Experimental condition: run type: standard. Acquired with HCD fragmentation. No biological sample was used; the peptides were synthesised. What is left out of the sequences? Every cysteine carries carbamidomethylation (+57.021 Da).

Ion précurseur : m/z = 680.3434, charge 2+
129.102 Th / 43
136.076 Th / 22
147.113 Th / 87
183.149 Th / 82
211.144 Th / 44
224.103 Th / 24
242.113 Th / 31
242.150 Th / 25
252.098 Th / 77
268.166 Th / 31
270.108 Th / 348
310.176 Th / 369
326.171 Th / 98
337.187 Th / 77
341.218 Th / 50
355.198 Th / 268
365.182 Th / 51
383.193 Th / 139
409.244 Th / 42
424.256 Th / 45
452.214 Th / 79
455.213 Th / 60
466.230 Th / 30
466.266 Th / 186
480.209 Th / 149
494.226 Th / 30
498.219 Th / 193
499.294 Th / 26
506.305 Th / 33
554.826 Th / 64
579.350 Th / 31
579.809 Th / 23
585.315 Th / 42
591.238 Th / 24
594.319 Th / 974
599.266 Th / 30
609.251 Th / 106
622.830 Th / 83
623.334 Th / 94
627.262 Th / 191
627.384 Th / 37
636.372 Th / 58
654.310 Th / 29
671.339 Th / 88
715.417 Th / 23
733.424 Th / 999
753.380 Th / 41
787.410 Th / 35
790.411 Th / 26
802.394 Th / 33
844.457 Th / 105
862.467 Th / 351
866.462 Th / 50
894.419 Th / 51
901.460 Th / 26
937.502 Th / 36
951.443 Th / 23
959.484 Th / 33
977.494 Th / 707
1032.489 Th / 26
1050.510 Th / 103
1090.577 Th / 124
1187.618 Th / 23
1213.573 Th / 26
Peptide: DGPLDEPGLGVYK - 0.99
Mods: none | Molecular formula: C61H94N14O21 | Mass error: +0.3 ppm | Intensity explained: 88% | Observed mass: 1358.672 Da | Residues the ladder does not order: none
Fragment ions:
733.424	y7
594.319	y11(2+)
977.494	y9
310.176	y2
862.467	y8
270.108	b3
355.198	a4
498.219	b5
627.262	b6
466.266	y4
480.209	b5-18
383.193	b4
1090.577	y10
609.251	b6-18
844.457	y8-18
1050.510	b11
326.171	int(PLD)
623.334	y12(2+) iso1
671.339	parent-18(2+)
147.113	y1
622.830	y12(2+)
183.149	int(PL-28)
252.098	b3-18
455.213	int(PLDE)
636.372	y6
365.182	b4-18
894.419	b9
424.256	int(PGLGV)
211.144	int(PL)
129.102	y1-18
409.244	y3
585.315	y11-18(2+)
959.484	y9-18
579.350	y5
242.113	a3
268.166	int(GPL)
599.266	a6
1213.573	b12
951.443	b10
136.076	imm Y